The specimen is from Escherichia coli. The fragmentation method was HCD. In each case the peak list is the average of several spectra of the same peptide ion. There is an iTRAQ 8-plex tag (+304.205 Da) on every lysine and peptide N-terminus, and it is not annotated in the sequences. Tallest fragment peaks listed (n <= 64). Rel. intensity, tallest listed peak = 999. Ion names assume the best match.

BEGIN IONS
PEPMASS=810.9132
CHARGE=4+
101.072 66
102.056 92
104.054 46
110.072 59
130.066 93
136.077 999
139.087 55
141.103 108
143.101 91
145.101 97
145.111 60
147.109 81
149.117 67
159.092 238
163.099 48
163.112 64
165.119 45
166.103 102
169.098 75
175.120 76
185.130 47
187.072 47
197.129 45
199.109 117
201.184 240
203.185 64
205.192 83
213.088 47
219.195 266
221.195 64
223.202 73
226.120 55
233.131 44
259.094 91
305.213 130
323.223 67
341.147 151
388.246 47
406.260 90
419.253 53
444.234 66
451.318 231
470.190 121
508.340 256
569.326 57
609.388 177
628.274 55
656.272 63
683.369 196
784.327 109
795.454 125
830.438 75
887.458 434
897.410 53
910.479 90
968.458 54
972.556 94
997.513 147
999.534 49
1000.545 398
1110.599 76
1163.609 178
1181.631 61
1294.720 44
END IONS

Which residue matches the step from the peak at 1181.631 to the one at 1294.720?
The separation is 113.089, consistent with leucine or isoleucine (L/I) at residue mass 113.084.

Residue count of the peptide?
It has 24 residues.

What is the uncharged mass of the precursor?
3239.624 Da, where the mass equals 4 times (m/z − 1.00728).

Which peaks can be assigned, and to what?
451.318: y1 +K | 508.340: y2 +G | 609.388: y3 +T | 795.454: y5 +GE | 910.479: y6 +D | 997.513: y7 +S | 1110.599: y8 +L | 1181.631: y9 +A | 1294.720: y10 +L | 406.260: b1 +T | 569.326: b2 +Y | 683.369: b3 +N | 830.438: b4 +F | 887.458: b5 +G | 1000.545: b6 +L | 1163.609: b7 +Y | 972.556: a6 | 141.103: int(PA-CO) | 169.098: int(PA) | 185.130: int(LA) | 187.072: int(GE) | 226.120: int(PAG) | 341.147: int(PAGD) | 470.190: int(PAGDE) | 656.272: int(PAGDEW) | 101.072: immonium Q | 102.056: immonium E | 136.077: immonium Y | 159.092: immonium W | 305.213: cleaved tag

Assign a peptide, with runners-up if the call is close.
1. TYNFGLYPAGDEWQLALSDGETGK (confidence 99%)

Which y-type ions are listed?
y1, y2, y3, y5, y6, y7, y8, y9 and y10.

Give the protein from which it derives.
Maltose/maltodextrin transport system permease protein MalF (malF, P02916), residues 119 to 142.

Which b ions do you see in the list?
b1, b2, b3, b4, b5, b6 and b7.

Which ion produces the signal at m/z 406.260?
At m/z 406.260: b1, corresponding to the first residue (T), charge 1+.